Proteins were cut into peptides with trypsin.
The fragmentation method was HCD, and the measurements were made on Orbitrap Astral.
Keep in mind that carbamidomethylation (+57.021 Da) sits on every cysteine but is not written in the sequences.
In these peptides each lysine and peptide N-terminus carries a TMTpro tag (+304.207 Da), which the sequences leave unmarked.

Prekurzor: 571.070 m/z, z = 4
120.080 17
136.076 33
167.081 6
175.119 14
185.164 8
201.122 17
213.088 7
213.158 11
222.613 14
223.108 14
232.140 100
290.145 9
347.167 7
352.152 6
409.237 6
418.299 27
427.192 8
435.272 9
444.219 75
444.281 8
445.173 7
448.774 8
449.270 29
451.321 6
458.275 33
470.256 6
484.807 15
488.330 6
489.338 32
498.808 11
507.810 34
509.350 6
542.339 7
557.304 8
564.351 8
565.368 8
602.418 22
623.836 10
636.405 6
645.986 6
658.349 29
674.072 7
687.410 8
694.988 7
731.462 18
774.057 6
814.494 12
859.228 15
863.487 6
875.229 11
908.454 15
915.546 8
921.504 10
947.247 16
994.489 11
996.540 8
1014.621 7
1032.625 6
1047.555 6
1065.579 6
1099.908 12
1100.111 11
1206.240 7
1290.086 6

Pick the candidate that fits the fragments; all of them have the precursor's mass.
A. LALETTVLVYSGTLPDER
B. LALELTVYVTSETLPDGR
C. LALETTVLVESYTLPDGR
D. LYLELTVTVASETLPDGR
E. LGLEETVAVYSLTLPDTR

C, i.e. LALETTVLVESYTLPDGR. Matches (b and y ions) = 6 for A, 11 for B, 13 for C, 8 for D and 2 for E.

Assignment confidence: 99%
Assigned peaks:
* 136.076 = Imm-Y
* 175.119 = y1
* 185.164 = int(VL-CO)
* 201.122 = int(TV)
* 213.088 = int(PD)
* 213.158 = int(VL)
* 222.613 = y4^2+
* 232.140 = y2
* 347.167 = y3
* 352.152 = int(SYT)
* 418.299 = b1
* 427.192 = y4-NH3
* 444.219 = y4
* 489.338 = b2
* 557.304 = y5
* 602.418 = b3
* 658.349 = y6
* 731.462 = b4
* 814.494 = b5-H2O
* 908.454 = y8
* 915.546 = b6-H2O
* 1014.621 = b7-H2O
* 1032.625 = b7